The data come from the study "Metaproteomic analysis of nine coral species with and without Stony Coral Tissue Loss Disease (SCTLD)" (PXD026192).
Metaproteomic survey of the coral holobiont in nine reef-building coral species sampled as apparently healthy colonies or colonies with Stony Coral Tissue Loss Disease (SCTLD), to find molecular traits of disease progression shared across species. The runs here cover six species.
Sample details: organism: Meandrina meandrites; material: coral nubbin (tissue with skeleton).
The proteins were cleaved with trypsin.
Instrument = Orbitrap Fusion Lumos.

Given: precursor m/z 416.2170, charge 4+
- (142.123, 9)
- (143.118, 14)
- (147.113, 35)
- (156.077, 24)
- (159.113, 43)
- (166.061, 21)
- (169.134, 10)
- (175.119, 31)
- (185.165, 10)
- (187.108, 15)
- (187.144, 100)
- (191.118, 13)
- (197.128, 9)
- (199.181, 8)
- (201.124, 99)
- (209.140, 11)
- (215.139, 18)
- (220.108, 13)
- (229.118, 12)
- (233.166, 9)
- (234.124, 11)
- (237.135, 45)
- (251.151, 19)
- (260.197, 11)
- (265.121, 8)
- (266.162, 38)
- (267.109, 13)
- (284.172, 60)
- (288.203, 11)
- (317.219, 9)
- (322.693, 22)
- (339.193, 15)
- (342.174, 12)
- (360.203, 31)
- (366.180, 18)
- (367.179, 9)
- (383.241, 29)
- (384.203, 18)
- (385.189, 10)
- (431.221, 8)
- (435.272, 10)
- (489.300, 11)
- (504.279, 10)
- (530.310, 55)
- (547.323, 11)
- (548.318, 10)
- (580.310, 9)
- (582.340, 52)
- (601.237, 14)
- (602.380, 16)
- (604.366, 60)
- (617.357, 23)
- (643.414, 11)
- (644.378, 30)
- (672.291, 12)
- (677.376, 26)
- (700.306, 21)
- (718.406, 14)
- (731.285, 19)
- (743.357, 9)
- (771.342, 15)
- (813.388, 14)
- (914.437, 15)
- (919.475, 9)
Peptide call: TLVHEYGGGAFFVHK, 99%
Modifications: none; Monoisotopic mass: 1660.8362 Da; Error: +1.6 ppm; Bond coverage: 9 of 14; Neutral mass: 1660.839 Da; Order not shown by the fragments: T1-L2, V3-E5
Annotation:
* 147.11 = y1+
* 187.14 = a2+
* 197.13 = b2-H2O+
* 215.14 = b2+
* 266.16 = y2-H2O+
* 284.17 = y2+
* 339.19 = y5++
* 366.18 = internal-VHE
* 383.24 = y3+
* 384.20 = internal-FVH
* 530.31 = y4+
* 580.31 = b5+
* 677.38 = y5+
* 914.44 = b9+
* 919.48 = y9+